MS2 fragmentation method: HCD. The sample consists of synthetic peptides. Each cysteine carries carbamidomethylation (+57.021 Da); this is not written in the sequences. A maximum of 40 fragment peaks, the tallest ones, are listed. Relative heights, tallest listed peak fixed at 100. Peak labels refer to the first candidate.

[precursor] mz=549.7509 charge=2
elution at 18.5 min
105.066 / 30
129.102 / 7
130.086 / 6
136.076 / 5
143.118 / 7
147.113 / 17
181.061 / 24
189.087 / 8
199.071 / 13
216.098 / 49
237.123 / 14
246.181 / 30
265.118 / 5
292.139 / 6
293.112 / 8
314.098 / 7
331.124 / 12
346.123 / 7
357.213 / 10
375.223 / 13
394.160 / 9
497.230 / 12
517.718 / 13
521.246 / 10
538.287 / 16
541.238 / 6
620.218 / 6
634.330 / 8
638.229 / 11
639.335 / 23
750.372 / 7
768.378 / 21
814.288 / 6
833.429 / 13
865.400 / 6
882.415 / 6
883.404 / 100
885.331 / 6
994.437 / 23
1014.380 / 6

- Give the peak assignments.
  883.404: y7
216.098: b2
246.181: y2
994.437: y8-NH3
639.335: y5
768.378: y6
147.113: y1
538.287: y4
237.123: internal TY-CO
375.223: y3
199.071: b2-NH3
497.230: y8-H2O++
331.124: b3
357.213: y3-H2O
394.160: internal ETY
293.112: internal YE
346.123: internal DET
129.102: y1-H2O
314.098: b3-NH3
750.372: y6-H2O
541.238: parent-NH3++
865.400: y7-H2O
130.086: y1-NH3
265.118: internal TY
136.076: immonium Y

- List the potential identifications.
  SQDETYEVK (prob. 0.99)

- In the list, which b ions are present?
  b2 and b3.